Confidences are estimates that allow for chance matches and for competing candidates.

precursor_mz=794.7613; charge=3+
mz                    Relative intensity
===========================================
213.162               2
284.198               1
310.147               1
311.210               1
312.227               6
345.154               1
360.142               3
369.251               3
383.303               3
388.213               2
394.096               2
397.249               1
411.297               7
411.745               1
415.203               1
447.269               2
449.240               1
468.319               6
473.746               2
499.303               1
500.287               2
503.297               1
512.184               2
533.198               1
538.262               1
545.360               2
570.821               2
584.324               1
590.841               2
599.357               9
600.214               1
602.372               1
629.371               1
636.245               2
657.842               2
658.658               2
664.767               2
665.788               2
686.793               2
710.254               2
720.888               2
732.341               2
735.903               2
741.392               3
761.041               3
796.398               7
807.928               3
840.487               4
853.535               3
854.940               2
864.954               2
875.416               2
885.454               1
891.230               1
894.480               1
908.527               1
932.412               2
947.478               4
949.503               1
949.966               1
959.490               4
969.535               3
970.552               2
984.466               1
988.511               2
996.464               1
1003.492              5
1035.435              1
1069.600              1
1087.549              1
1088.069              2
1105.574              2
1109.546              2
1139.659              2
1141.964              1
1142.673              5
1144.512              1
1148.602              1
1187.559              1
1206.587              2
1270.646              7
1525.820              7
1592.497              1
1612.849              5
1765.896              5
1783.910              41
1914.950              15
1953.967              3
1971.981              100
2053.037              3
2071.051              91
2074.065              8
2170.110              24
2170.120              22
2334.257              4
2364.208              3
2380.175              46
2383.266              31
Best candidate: VLVVGMGNSGTDIAVEASHLAK(hib)K [60%]; or VLVVGMGNSGTDIAVEASHLAKK(hib) [30%]
Source protein: Flavin-containing monooxygenase 1 (Fmo1, P50285)
Protein positions: 187-209
Organism: Mus musculus
Observed mass: 2381.262 Da
Peak annotations, assuming the first:
213.16: b2
284.20: int(IAV)
312.23: b3
369.25: int(LVVG)
383.30: a4
411.30: b4
411.75: y7-H2O²⁺
468.32: b5
545.36: y4
599.36: b6
840.49: y7
854.94: y16-H2O²⁺
969.54: y8
1139.66: y10
1525.82: y14
1612.85: y15
1765.90: y17-H2O
1783.91: y17
1914.95: y18
1953.97: y19-H2O
1971.98: y19
2053.04: y20-H2O
2071.05: y20
2170.12: y21

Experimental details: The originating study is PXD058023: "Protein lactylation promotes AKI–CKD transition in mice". The sample comes from Mus musculus. Sample details: material: kidney. Protease: trypsin. Instrument: timsTOF Pro. Note that fragments of known charge are reported as if singly charged.